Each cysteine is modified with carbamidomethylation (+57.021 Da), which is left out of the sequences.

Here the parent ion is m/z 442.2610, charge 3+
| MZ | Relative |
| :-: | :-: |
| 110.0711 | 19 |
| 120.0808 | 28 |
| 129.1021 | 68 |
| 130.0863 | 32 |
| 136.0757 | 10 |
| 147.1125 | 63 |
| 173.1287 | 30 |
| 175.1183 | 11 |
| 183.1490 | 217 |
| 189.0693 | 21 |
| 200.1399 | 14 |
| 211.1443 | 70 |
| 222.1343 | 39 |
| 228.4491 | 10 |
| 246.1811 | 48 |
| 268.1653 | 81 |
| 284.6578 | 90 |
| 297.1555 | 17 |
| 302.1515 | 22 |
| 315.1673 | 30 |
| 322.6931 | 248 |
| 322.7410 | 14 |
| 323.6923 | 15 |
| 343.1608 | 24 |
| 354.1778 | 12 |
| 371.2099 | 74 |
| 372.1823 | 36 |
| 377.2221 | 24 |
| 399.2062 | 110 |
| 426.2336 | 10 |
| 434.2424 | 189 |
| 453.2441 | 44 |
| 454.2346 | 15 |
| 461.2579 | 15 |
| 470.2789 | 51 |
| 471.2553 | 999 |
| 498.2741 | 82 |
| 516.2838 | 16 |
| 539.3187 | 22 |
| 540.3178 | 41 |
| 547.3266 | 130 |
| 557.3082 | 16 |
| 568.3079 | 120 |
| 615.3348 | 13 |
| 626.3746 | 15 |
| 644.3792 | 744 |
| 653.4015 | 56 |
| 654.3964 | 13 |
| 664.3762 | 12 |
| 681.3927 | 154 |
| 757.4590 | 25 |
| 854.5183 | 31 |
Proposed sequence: KADGVPLPIGMVK
Est. probability: 99%
Formula: C60H105N15O16S
Theoretical neutral mass: 1323.7584 Da
Precursor error: +2.1 ppm
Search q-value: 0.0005
From protein: Intercellular adhesion molecule 1 (Icam1, Q00238)
Species: Rattus norvegicus
Fragment assignments: 471.26 b5, 644.38 y6, 322.69 y6^2, 183.15 int. PL-28, 434.24 y4, 681.39 b7, 547.33 y5, 568.31 b6, 399.21 int. PIGM, 284.66 b6^2, 498.27 int. PIGMV, 268.17 int. PIG, 211.14 int. PL, 129.10 y1-18, 147.11 y1, 653.40 a7, 246.18 y2, 453.24 b5-18, 130.09 y1-17, 854.52 y8, 315.17 b3, 757.46 y7, 343.16 int. ADGV, 377.22 y3, 302.15 int. IGM, 189.07 int. GM, 297.16 b3-18, 200.14 b2, 354.18 b4-18

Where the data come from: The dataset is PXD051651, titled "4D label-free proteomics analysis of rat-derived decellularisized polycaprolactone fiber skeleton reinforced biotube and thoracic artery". Sample: Rattus norvegicus. The sample: material: decellularized polycaprolactone fiber reinforced biotube. Cleaved with trypsin. Setup: Orbitrap Fusion, HCD.